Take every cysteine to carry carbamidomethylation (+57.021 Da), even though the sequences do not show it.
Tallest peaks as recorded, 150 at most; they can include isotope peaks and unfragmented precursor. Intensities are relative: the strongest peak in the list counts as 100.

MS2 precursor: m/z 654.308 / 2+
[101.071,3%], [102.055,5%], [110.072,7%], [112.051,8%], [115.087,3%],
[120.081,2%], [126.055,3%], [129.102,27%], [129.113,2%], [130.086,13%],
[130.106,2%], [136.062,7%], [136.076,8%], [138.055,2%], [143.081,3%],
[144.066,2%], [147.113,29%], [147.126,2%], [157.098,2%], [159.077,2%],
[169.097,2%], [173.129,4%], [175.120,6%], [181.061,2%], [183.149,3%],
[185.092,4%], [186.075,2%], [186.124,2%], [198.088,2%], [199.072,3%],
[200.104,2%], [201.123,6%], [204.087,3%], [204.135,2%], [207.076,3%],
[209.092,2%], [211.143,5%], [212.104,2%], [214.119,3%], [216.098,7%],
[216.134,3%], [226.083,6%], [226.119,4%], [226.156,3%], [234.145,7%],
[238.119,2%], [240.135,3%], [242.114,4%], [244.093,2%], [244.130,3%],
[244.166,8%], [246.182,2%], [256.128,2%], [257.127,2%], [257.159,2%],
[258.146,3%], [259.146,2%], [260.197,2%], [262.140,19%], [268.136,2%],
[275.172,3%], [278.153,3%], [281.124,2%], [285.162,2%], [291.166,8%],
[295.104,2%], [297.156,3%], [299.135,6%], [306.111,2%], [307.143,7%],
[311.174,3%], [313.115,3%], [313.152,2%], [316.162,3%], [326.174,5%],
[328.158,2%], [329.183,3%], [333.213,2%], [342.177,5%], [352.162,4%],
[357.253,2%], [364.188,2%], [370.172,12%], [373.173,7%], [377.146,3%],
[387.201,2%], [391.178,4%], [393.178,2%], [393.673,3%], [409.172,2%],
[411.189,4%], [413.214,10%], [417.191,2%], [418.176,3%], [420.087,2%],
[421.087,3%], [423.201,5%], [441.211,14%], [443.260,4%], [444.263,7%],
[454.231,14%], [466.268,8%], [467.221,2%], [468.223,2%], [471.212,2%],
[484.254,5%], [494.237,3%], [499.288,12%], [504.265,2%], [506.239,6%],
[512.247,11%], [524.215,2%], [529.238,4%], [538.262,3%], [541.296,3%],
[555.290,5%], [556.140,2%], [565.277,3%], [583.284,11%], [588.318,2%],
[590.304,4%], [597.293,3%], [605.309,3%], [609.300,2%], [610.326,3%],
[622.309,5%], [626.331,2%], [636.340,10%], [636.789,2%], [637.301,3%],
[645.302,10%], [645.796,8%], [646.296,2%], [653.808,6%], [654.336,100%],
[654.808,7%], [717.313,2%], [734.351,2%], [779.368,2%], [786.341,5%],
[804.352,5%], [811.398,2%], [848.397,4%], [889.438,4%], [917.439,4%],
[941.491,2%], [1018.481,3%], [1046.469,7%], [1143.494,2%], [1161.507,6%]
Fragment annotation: 147.113 = y1+ +K | 262.140 = y2+ +D | 391.178 = y3+ +E | 504.265 = y4+ +I | 529.238 = b4+ | 717.313 = b6+ +ST | 804.352 = b7+ +S | 917.439 = b8+ +I | 1046.469 = b9+ +E | 1161.507 = b10+ +D | 129.102 = y1-H2O+ | 130.086 = y1-NH3+ | 244.130 = y2-H2O+ | 373.173 = y3-H2O+ | 786.341 = b7-H2O+ | 393.673 = b7-H2O++ | 1143.494 = b10-H2O+ | 101.071 = a1+ | 889.438 = a8+ | 1018.481 = a9+ | 645.302 = prec-H2O++ | 645.796 = prec-NH3++ | 102.055 = E immonium | 129.113 = R immonium | 130.106 = y1-H2O+ isotope | 646.296 = prec-NH3++ isotope
Assignment: QREDSTSIEDK
P(correct): 99%
Other contenders: n/a
Mods: none
Formula: C51H86N16O24
Theoretical neutral mass: 1306.6001 Da
Matched intensity: 24%
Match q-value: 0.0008

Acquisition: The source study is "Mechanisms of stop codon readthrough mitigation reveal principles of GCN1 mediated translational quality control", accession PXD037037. Species listed for the study: Caenorhabditis elegans and Homo sapiens. Digested with trypsin. Instrument and fragmentation method: Q Exactive HF, HCD.